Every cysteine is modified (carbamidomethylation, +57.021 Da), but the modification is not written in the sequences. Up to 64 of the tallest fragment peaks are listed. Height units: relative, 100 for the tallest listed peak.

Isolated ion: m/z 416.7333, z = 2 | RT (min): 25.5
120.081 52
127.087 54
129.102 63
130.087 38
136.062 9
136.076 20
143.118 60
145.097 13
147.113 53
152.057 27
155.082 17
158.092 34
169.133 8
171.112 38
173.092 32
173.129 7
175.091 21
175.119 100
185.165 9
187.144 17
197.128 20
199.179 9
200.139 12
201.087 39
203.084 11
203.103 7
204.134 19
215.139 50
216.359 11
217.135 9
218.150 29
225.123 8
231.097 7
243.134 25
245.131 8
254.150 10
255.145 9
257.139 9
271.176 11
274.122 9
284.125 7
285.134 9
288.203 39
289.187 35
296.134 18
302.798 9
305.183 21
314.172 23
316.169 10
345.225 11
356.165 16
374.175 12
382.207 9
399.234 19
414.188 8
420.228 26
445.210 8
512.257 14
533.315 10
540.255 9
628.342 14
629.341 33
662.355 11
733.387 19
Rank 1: VAEIMAAK - secure, 99%
Formula: C36H65N9O11S | Monoisotopic mass: 831.4524 Da | Mass error: -0.5 ppm | Backbone bonds with an ion: 7 of 7 | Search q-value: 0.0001 | Organism: Proteus mirabilis | Neutral mass: 831.452 Da
Peak assignments:
| m/z | ion |
|---|---|
| 129.102 | y1-H2O |
| 130.087 | y1-NH3 |
| 143.118 | a2 |
| 147.113 | y1 |
| 171.112 | b2 |
| 200.139 | y2-H2O |
| 218.150 | y2 |
| 271.176 | y3-H2O |
| 274.122 | internal MAA |
| 289.187 | y3 |
| 314.172 | internal AEI |
| 316.169 | internal IMA |
| 356.165 | internal EIM-H2O |
| 374.175 | internal EIM |
| 420.228 | y4 |
| 445.210 | internal AEIM |
| 533.315 | y5 |
| 662.355 | y6 |
| 733.387 | y7 |

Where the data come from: Species in the dataset: Candida albicans and Proteus mirabilis HI4320. Sample conditions: strain: HI4320; medium: KBM cell culture medium; treatment: none (unconditioned medium); time: 5 h. The proteins had been digested by trypsin. Instrument of acquisition: Q Exactive HF.